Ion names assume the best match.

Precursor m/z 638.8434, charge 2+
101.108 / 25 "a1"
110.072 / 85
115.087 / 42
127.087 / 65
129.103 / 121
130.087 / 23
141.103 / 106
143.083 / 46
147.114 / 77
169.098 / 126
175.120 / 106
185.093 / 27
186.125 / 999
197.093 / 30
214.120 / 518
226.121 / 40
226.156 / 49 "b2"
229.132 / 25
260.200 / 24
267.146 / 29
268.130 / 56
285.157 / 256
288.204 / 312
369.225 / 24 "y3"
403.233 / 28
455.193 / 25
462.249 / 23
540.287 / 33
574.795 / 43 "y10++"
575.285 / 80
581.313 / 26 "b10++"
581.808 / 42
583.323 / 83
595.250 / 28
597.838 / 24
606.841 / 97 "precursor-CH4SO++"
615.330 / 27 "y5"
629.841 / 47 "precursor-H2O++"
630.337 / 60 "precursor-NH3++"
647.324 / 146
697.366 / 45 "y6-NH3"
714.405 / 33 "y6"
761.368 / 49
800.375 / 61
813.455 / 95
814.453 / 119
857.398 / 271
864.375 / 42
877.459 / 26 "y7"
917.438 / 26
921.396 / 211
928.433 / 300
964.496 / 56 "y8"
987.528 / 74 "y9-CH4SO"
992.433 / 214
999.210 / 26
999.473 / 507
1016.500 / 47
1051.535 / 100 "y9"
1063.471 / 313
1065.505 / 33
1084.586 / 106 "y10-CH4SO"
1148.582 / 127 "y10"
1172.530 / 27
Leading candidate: KPSSYVM(+15.99)VPRP
Reliability: probable
Other contenders: none
Modified residues: oxidation on M7 | Formula: C57H93N15O16S | Calculated mass: 1275.6645 Da | Precursor error: +6.0 ppm | Explained intensity: 14% | Cleavages seen: 8 of 10 | Residues the ladder does not order: M7-V8, P9-R10

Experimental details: Taxonomy: Saccharomyces cerevisiae. Conditions of this sample: material: mitochondria; genotype: fmp40 deletion; method: Orbitrap Exploris 480, DDA positive mode. The proteins were cleaved with trypsin. These are HCD spectra.